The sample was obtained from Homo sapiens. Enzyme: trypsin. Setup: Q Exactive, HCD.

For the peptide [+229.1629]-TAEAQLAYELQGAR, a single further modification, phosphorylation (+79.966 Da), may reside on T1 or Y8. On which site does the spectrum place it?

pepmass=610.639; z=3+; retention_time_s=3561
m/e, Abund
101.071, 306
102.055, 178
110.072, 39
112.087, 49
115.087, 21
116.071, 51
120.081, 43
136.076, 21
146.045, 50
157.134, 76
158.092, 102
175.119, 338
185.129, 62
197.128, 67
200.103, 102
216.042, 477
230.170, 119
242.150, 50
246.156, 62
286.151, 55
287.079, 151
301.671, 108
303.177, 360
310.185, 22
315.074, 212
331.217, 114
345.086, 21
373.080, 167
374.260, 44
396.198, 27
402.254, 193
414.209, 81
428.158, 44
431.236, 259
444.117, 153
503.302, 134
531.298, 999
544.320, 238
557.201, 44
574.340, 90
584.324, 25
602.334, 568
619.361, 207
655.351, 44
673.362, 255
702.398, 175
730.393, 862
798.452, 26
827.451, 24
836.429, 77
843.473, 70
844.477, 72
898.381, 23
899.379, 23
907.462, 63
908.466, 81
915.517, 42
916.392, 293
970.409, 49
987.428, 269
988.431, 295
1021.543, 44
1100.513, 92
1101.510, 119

Looking at b3 at 531.298, b4 at 602.334 and b5 at 730.393, the match is with Y8, not with T1. It is on Y8, making the peptide [+229.1629]-TAEAQLAY[+79.9663]ELQGAR.

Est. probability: 99%
Peak labels: {"Q immonium": 101.071, "E immonium": 102.055, "R-NH3 immonium": 112.087, "Y immonium": 136.076, "int(LA-CO)": 157.134, "y1-NH3": 158.092, "y1": 175.119, "int(LA)": 185.129, "int(AQ)": 200.103, "Y(ph) immonium": 216.042, "intact tag": 230.170, "int(QL)": 242.150, "y2": 246.156, "y3-NH3": 286.151, "int(AY[+79.9663]-CO)": 287.079, "y3": 303.177, "int(AY[+79.9663])": 315.074, "b1": 331.217, "int(Y[+79.9663]E-CO)": 345.086, "int(Y[+79.9663]E)": 373.080, "a2": 374.260, "b2": 402.254, "y4-NH3": 414.209, "int(LAY[+79.9663])": 428.158, "y4": 431.236, "int(AY[+79.9663]E)": 444.117, "a3": 503.302, "b3": 531.298, "y5": 544.320, "int(LAY[+79.9663]E)": 557.201, "a4": 574.340, "b4-H2O": 584.324, "b4": 602.334, "y6-H2O": 655.351, "y6": 673.362, "a5": 702.398, "b5": 730.393, "b6": 843.473, "b6+i": 844.477, "y7-H2O": 898.381, "y7-H2O+i": 899.379, "y7": 916.392, "y8-NH3": 970.409, "y8": 987.428, "y8+i": 988.431, "y9": 1100.513, "y9+i": 1101.510}